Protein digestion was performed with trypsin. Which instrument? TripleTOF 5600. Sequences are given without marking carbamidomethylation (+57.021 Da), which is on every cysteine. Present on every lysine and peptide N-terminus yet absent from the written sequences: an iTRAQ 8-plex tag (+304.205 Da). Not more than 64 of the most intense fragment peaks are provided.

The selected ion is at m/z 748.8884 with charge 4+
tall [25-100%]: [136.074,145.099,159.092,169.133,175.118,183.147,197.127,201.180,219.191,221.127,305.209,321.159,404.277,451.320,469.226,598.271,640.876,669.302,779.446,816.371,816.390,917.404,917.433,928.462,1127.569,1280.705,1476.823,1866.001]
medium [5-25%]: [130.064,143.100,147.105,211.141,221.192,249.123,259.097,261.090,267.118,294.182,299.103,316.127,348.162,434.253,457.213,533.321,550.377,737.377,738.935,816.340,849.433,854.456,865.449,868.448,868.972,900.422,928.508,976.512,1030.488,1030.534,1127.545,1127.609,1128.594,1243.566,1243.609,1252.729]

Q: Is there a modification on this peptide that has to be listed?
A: No, there is none to report.

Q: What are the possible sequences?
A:
1) VEEGEKPVMEEPITFAEMYR (secure, 99%)

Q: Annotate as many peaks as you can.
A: immonium Y = 136.074, y1 = 175.118, y2-NH3 = 321.159, b1 = 404.277, internal PVME = 457.213, y3 = 469.226, b2 = 533.321, y4 = 598.271, b6^2 = 640.876, y5 = 669.302, b8^2 = 738.935, y6 = 816.371, b10^2 = 868.972, y7 = 917.404, y8 = 1030.488, y9 = 1127.545, b8 = 1476.823, b11 = 1866.001

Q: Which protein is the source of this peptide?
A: Naringenin,2-oxoglutarate 3-dioxygenase (Ahy_A01g003995, A0A445EUG6), residues 306 to 325; number of other genes with the same peptide: 1.

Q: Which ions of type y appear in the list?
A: y1, y3, y4, y5, y6, y7, y8 and y9.